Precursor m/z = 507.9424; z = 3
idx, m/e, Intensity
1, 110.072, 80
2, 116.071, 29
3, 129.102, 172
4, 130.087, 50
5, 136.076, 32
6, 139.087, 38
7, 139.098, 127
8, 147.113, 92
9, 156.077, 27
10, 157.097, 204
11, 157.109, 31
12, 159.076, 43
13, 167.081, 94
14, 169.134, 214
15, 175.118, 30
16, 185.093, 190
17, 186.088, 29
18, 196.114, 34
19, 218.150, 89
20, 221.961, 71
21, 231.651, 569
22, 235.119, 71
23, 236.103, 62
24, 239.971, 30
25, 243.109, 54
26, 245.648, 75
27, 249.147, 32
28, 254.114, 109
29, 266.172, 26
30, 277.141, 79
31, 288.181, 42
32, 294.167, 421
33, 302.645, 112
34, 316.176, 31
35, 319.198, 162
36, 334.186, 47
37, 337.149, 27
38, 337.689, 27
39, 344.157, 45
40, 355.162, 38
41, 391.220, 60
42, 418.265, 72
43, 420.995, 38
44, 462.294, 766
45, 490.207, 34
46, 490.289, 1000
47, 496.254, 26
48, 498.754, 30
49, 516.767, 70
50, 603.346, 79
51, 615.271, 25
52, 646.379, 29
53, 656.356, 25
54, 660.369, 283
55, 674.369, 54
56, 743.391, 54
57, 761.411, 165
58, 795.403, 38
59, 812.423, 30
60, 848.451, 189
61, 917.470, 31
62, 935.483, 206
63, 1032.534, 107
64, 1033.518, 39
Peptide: RHPVPSSTGGQVTAK
Conf.: 0.99
Modifications: none
Calculated mass: 1520.8059 Da
Precursor mass error: -0.4 ppm
Matched intensity: 73%
Source protein: Calpain A (EmuJ_000911200, A0A068Y9K5)
Protein positions: 85-99
Organism: Echinococcus multilocularis
Neutral mass: 1520.805 Da
Order not shown by the fragments: R1-H2, G10-Q11
Matched peaks: 110.072 = imm. H; 129.102 = y1-H2O+; 130.087 = y1-NH3+; 147.113 = y1+; 157.097 = internal-PS-CO; 159.076 = internal-TG; 167.081 = internal-PS-H2O; 185.093 = internal-PS; 186.088 = internal-GQ; 196.114 = b3++; 218.150 = y2+; 235.119 = internal-HP; 243.109 = internal-GGQ; 245.648 = b4++; 266.172 = a2+; 277.141 = b2-NH3+; 294.167 = b2+; 319.198 = y3+; 334.186 = internal-HPV; 337.689 = b6++; 344.157 = internal-TGGQ; 391.220 = b3+; 418.265 = y4+; 462.294 = a4+; 490.289 = b4+; 516.767 = y11++; 603.346 = y6+; 646.379 = a6+; 656.356 = b6-H2O+; 660.369 = y7+; 674.369 = b6+; 743.391 = b7-H2O+; 761.411 = b7+; 848.451 = y9+; 917.470 = y10-H2O+; 935.483 = y10+; 1032.534 = y11+

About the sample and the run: Sample species: Echinococcus multilocularis. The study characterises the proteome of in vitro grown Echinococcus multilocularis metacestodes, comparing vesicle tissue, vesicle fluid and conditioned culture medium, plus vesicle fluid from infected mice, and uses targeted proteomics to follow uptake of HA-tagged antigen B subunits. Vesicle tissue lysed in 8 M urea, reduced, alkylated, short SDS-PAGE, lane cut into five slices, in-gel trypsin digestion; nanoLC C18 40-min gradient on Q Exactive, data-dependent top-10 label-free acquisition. Sample details: material: metacestode vesicle tissue; method: nanoLC C18, Q Exactive, data-dependent label-free. Proteolysis: trypsin. Fragmentation = HCD.